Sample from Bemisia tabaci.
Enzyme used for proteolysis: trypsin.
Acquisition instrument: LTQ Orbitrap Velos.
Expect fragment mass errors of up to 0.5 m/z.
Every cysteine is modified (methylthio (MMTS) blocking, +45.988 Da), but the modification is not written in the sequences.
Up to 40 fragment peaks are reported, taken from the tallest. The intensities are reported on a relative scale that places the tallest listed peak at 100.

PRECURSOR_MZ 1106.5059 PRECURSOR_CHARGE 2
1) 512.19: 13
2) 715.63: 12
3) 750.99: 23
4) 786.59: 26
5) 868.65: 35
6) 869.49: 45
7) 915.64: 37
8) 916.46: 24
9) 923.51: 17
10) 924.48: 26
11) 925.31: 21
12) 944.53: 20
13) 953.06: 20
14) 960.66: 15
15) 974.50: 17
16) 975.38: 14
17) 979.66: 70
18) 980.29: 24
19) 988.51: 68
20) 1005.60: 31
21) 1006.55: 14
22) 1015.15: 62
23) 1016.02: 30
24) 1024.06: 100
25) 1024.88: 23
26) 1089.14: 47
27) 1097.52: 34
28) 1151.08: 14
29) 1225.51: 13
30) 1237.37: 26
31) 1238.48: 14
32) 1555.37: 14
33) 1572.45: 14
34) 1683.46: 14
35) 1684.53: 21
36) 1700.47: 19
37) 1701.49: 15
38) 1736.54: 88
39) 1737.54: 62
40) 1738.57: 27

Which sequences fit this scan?
QYALPSGGSNPTHDFQFGAAF
Certainty: 0.99

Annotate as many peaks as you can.
b20^2 1024.06; y17 1736.54; b19^2 988.51; y17 iso1 1737.54; y17^2 868.65; parent-18^2 1097.52; y11 1237.37; b17^2 924.48; b18^2 953.06; y11 iso1 1238.48; y5 512.19

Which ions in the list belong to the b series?
b17, b18, b19 and b20.

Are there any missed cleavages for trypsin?
No.

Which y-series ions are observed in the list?
y5, y11 and y17.